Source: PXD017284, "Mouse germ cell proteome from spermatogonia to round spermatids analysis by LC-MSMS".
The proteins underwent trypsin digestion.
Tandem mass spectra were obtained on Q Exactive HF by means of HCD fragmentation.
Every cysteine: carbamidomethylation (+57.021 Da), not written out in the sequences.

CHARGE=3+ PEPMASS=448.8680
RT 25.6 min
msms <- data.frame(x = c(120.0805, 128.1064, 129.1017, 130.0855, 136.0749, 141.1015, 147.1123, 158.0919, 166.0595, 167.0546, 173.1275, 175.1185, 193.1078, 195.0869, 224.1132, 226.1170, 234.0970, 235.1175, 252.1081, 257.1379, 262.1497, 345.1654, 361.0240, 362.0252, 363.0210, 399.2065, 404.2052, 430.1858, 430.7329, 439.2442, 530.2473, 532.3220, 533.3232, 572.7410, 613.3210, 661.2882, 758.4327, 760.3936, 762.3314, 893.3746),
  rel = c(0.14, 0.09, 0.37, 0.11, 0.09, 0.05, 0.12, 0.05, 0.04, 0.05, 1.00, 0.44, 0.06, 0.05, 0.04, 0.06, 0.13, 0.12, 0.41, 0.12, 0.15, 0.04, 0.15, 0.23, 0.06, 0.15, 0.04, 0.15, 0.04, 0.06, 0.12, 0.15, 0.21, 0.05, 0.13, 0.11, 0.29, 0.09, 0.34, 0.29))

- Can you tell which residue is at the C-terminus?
  Arginine, written R.

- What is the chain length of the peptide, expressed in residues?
  Residues: 12.

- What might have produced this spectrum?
  SLGGHMTMMHSR (confidence 99%)

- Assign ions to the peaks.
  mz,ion
158.0919,y1-NH3
173.1275,a2
175.1185,y1
195.0869,internal GH
252.1081,internal GGH
262.1497,y2
399.2065,y3
530.2473,y4
572.7410,y10^2
661.2882,y5
762.3314,y6
893.3746,y7

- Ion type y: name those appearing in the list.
  y1, y2, y3, y4, y5, y6, y7 and y10.

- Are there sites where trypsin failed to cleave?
  There are none.

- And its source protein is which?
  Zinc finger homeobox protein 3 (Zfhx3, Q61329), residues 655 to 666; number of other genes with the same peptide: 1.